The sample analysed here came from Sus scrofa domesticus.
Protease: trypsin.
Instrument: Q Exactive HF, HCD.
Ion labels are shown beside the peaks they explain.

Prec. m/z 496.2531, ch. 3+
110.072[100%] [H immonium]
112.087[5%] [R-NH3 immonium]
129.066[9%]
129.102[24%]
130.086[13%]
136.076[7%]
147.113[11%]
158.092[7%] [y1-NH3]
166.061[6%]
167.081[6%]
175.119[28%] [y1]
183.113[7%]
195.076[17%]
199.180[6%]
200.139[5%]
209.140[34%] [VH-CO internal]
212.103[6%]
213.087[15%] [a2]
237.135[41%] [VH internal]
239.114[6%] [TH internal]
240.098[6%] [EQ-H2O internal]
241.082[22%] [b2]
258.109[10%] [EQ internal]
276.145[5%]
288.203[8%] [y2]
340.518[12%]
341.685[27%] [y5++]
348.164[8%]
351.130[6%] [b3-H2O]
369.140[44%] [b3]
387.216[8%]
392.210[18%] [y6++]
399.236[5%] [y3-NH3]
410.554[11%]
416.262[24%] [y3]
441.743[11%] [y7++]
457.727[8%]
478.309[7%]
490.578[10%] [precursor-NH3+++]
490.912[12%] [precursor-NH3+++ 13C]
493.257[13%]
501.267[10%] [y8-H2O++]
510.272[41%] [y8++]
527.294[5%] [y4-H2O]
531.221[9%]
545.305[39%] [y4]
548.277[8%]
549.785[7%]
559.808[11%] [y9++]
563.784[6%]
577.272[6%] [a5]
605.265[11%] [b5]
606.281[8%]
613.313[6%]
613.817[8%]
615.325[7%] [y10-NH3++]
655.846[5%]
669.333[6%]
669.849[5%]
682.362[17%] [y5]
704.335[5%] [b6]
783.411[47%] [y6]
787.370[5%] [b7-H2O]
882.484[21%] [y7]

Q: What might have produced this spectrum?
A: [Gln->pyro-Glu]-QEQVHVTHEQIR, 99%

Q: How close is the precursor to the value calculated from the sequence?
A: The error is +3.4 ppm relative to the theoretical m/z of 496.2514.

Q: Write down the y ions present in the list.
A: y1, y2, y3, y4, y5, y6, y7, y8 and y9.